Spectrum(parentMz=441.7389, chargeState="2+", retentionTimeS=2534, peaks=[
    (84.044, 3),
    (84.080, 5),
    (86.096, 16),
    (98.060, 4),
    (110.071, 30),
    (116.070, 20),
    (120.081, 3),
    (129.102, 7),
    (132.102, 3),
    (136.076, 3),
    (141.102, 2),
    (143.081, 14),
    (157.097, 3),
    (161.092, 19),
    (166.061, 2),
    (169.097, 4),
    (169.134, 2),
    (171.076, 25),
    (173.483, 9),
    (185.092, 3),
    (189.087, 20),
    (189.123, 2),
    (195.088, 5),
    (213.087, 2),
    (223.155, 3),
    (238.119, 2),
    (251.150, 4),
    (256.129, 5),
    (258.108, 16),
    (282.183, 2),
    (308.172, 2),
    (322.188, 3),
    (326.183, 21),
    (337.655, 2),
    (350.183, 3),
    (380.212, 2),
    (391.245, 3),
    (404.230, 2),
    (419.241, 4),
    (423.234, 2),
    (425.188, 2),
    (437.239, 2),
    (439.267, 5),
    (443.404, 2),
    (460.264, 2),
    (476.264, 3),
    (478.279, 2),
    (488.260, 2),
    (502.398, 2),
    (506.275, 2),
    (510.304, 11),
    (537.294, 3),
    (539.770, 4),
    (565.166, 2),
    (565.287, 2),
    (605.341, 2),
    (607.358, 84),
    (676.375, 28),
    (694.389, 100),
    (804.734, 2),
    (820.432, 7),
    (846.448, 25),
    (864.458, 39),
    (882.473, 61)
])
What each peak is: y1 (132.102); y2 (189.123); y3 (326.183); y4 (439.267); y5 (510.304); y6 (607.358); y7 (694.389); b2 (189.087); y3-H2O (308.172); y7-H2O (676.375); b2-H2O (171.076); b3-H2O (258.108); a2 (161.092); parent (882.473); internal PA-CO (141.102); internal SP-CO (157.097); internal PA (169.097); internal SP (185.092); internal HG (195.088); internal LH-CO (223.155); internal SPA-H2O (238.119); internal LH (251.150); internal SPA (256.129); internal PAL (282.183); internal ALH (322.188); internal PALH (419.241); internal PALHG (476.264); immonium L/I (86.096); immonium H (110.071)
Peptide matches:
#1 STSPALHGL, 0.99
PTMs: none
Calculated mass: 881.4607 Da
Intensity explained: 72%
Source protein: E3 ubiquitin-protein ligase MSL2 (MSL2, Q9HCI7)
Residues: 318-326
Species: Homo sapiens
Measured neutral mass: 881.463 Da
Residues the ladder does not order: S1-T2

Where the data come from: Species: Homo sapiens. Recorded for this sample: run type: fraction series; strain: SK-N-MC expressing HLA-A*02:01; material: cells; health: Ewing sarcoma; treatment: untreated; extract: HLA class I peptides (bb7.2 immunoprecipitation); fraction: 7. No enzymatic digestion preceded the measurement of these peptides. The peptides were measured on Orbitrap Fusion.